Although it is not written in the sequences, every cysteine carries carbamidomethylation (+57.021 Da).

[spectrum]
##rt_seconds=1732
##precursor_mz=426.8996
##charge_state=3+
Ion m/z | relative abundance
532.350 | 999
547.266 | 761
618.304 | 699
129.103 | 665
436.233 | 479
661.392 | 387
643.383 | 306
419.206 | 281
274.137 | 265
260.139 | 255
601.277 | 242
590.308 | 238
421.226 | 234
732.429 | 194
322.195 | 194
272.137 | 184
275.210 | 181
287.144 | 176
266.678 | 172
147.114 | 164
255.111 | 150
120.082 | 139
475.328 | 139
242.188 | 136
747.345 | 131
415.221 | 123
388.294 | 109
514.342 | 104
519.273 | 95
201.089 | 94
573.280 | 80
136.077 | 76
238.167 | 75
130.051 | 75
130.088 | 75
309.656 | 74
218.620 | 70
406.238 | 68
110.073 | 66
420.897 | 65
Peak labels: imm F at 120.082, y1-18 at 129.103, y1-17 at 130.088, y1 at 147.114, int(AE) at 201.089, y4^2 at 238.167, int(LK) at 242.188, b2-17 at 255.111, y5^2 at 266.678, b2 at 272.137, b4^2 at 274.137, y2 at 275.210, b5^2 at 309.656, y6-18^2 at 322.195, y3 at 388.294, b3 at 419.206, prec-18^3 at 420.897, prec-17^3 at 421.226, y4 at 475.328, y5-18 at 514.342, a4 at 519.273, y5 at 532.350, b4 at 547.266, a5 at 590.308, b5-17 at 601.277, b5 at 618.304, y6-18 at 643.383, y6 at 661.392, y7 at 732.429, b6 at 747.345
Putative peptide: DRFQAEGSLKK
Estimated probability: 99%
Modified residues: none; Molecular formula: C55H91N17O18; Calculated monoisotopic mass: 1277.6728 Da; Mass error: +3.3 ppm; Explained intensity: 84%; Backbone bonds with an ion: 9 of 10; From protein: Cell division cycle 7-related protein kinase (CDC7, O00311); Observed mass: 1277.677 Da; Residues the ladder does not order: D1-R2

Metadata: Sample origin: Homo sapiens. Protease used: trypsin. For these spectra the fragmentation method was HCD.